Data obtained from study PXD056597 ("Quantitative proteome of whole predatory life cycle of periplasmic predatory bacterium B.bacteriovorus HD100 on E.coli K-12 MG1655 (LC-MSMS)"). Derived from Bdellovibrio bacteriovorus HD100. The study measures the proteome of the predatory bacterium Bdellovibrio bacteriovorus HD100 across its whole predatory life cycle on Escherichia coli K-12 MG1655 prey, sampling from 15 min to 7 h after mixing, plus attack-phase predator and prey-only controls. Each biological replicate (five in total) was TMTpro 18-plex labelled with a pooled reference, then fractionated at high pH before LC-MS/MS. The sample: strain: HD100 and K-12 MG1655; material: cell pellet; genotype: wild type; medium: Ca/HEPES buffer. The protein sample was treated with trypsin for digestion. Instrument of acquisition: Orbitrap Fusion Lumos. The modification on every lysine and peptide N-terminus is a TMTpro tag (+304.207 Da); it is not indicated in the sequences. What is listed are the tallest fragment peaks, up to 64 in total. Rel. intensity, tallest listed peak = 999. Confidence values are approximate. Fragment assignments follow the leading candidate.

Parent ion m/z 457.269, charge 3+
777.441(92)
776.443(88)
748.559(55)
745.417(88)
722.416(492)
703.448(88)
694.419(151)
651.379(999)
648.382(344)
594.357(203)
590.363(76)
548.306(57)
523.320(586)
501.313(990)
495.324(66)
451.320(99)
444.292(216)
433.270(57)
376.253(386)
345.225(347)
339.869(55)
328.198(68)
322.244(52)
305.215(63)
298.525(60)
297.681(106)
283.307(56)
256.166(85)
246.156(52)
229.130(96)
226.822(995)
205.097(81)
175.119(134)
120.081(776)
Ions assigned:
y1 +R 175.119
y2 +A 246.156
y3 +V 345.225
y4 +V 444.292
y5 +G 501.313
y6 +F 648.382
y8 +GA 776.443
b1 +A 376.253
b2 +F 523.320
b3 +A 594.357
b4 +G 651.379
b5 +A 722.416
y2-NH3 229.130
y3-NH3 328.198
a2 495.324
a5 694.419
int(FG) 205.097
int(GVV) 256.166
F immonium 120.081
cleaved tag 305.215
Candidate sequences:
- AFAGAFGVVAR	very strong
Molecular formula: C58[13C]7H101N15[15N]2O15; Theoretical neutral mass: 1368.7839 Da; Explained intensity: 76%; Protein match: Protein translocase subunit SecE (secE, Q6MJ01); Observed mass: 1368.785 Da; Residues whose order the peaks leave open: none